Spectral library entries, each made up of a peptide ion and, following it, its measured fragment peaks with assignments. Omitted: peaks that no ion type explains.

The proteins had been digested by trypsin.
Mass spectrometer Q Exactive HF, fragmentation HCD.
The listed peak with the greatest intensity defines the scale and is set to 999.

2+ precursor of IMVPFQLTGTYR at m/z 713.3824
120.081 999 F immonium
136.076 395 Y immonium
169.134 129 int VP-CO
175.119 192 y1
187.144 61 int LT-CO
197.129 73 int VP
215.140 62 int LT
217.136 297 a2
245.132 244 b2
373.189 57 int PFQ
496.256 131 y4
597.302 64 y5
710.395 62 y6
838.445 90 y7
985.514 72 y8
1082.563 327 y9
Confidence: very high, 99%

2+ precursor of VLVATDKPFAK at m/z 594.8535
120.081 173 F immonium
129.102 473 y1-H2O
130.086 158 y1-NH3
143.118 101 int VA-CO
147.113 312 y1
171.113 118 int VA
185.165 999 a2
200.140 49 y2-H2O
201.123 100 y2-NH3
213.160 876 b2
218.150 160 y2
244.130 63 int DK
312.228 113 b3
316.166 61 int PFA
462.272 428 y4
590.369 178 y5
705.393 89 y6
806.442 254 y7
877.478 488 y8
976.547 376 y9
Confidence: very high, 99%

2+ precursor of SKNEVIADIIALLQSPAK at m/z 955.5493
129.102 999 y1-H2O
147.113 283 y1
201.124 410 y2-NH3
216.135 283 b2
244.093 298 int NE
315.203 279 y3
343.161 305 int NEV
402.237 240 y4
459.221 199 b4
530.299 257 y5
558.295 217 b5
643.385 268 y6
671.377 162 b6
827.508 280 y8
857.432 157 b8
940.591 213 y9
1168.700 279 y11
1239.735 583 y12
1352.820 492 y13
1451.886 163 y14
Confidence: very high, 99%

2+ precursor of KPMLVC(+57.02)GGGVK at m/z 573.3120
129.102 999 y1-H2O
130.086 265 y1-NH3
133.043 91 C(cam) immonium
147.113 411 y1
201.105 193 int PM-CO
209.126 58 y5++
226.156 130 b2
229.100 234 int PM
246.182 99 y2
339.185 95 b3-H2O
342.185 156 int PML
417.248 98 y5
577.277 287 y6
676.345 293 y7
789.429 399 y8
900.443 123 b9
920.467 383 y9
999.509 69 b10
1017.522 619 y10
Confidence: very high, 99%

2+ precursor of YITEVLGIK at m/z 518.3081
129.102 70 y1-H2O
130.086 48 y1-NH3
136.076 999 Y immonium
147.113 92 y1
187.144 17 int IT-CO
203.104 15 int TE-CO
213.161 10 int VL
215.139 13 int IT
231.098 73 int TE
249.160 495 a2
260.196 21 y2
270.181 15 int VLG
277.155 49 b2
317.219 87 y3
330.166 48 int TEV
430.303 60 y4
529.370 40 y5
658.412 30 y6
759.461 207 y7
872.549 23 y8
Confidence: very high, 99%

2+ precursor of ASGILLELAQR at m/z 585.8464
131.081 249 a2
141.066 106 b2-H2O
143.118 507 int GI-CO
159.076 190 b2
171.112 85 int GI
175.119 377 y1
198.087 647 b3-H2O
199.180 169 int IL-CO
216.098 173 b3
227.177 111 int IL
258.145 138 int SGI
284.197 76 int GIL
286.151 84 y2-NH3
301.187 530 a4
303.178 88 y2
329.182 249 b4
371.229 72 int SGIL
374.215 174 y3
414.273 89 a5
442.267 78 b5
487.299 323 y4
616.341 567 y5
729.425 887 y6
842.510 999 y7
1012.613 130 y9
Confidence: very high, 99%